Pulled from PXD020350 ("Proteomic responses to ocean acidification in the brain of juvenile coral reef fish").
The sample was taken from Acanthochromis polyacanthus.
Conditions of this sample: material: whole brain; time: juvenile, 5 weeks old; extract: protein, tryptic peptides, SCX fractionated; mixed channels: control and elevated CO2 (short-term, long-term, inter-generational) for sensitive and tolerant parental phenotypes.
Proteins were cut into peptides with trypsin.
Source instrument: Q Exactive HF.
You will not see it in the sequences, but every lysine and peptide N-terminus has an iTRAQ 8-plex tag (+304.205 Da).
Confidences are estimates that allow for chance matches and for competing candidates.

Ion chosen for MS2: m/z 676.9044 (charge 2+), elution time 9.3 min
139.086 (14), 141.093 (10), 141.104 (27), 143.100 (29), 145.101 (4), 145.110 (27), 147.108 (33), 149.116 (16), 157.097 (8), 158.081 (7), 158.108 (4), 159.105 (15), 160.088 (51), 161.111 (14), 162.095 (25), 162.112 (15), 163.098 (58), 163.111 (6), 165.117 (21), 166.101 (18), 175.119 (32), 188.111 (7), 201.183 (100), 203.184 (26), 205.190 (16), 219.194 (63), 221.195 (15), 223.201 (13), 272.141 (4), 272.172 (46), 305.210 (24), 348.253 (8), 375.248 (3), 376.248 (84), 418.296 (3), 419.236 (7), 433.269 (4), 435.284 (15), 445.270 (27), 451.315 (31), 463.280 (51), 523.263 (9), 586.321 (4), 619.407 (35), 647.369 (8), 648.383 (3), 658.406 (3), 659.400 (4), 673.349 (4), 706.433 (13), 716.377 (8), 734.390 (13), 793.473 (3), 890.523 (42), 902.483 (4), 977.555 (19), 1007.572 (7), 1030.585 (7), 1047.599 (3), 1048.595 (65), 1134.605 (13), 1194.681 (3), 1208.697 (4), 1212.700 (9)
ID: ASPSSPAK, near certain, 99%
Calculated mass: 1351.7921 Da
Mass error: +1.6 ppm
Backbone bonds with an ion: 6 of 7
Protein's organism: Acanthochromis polyacanthus
Precursor neutral mass: 1351.794 Da
Order not fixed by the main ion series: P6-A7
Assignments:
- whole tag, 305.210
- a1, 348.253
- b1, 376.248
- a2, 435.284
- b2-H2O, 445.270
- y1, 451.315
- b2, 463.280
- y3, 619.407
- b4, 647.369
- y4, 706.433
- b5-H2O, 716.377
- b5, 734.390
- y5, 793.473
- y6, 890.523
- b7, 902.483
- y7, 977.555